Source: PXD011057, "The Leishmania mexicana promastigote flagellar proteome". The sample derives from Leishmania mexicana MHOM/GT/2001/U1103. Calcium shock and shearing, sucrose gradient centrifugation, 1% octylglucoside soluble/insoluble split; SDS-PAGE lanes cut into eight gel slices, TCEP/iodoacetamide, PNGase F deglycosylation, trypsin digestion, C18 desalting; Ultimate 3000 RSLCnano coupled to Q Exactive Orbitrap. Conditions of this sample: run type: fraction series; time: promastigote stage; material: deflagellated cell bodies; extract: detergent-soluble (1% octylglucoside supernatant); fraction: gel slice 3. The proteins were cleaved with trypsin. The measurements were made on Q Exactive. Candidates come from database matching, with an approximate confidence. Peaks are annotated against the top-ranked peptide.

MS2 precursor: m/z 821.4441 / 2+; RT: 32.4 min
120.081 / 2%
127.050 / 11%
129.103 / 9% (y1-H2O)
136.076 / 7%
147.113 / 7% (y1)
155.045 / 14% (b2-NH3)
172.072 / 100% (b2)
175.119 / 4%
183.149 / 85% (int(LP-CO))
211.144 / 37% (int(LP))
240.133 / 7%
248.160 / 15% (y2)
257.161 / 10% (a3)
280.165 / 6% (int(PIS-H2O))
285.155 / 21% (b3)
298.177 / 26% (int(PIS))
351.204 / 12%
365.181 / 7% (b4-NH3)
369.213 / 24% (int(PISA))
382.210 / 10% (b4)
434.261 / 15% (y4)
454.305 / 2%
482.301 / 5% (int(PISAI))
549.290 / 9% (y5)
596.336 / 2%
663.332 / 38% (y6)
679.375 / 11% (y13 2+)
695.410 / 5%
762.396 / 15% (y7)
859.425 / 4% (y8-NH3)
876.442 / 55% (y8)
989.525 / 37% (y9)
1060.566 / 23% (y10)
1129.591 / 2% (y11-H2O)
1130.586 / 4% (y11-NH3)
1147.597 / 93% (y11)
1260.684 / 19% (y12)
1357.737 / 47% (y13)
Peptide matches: {"GNLPISAINVNDSVTK": "confident"}
Modified residues: none
Elemental formula: C70H120N20O25
Theoretical neutral mass: 1640.8733 Da
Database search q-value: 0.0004
Organism: Leishmania mexicana
Residues the ladder does not order: G1-N2, S13-V14